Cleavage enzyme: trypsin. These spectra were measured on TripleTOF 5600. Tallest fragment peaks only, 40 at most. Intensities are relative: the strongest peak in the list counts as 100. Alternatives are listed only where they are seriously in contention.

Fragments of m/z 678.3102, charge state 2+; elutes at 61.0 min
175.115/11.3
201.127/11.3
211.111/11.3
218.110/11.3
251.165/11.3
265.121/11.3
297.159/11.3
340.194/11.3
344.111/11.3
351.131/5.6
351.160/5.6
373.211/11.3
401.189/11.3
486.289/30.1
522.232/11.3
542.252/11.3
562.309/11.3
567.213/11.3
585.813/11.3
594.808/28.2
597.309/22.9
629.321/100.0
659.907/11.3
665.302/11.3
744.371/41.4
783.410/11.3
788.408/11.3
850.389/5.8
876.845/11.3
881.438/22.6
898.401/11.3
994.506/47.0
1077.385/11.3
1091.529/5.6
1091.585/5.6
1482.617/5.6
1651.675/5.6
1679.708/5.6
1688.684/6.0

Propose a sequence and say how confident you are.
S(+79.97)PPLHFYTTGR - 99%

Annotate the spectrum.
mz,ion
629.32,p-H3PO4++
994.51,y8+
744.37,y6+
594.81,y10++
597.31,y5+
881.44,y7+
265.12,int(YT)
585.81,y10-H2O++

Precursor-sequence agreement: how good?
The deviation from the calculated m/z of 678.3108 is -0.9 ppm.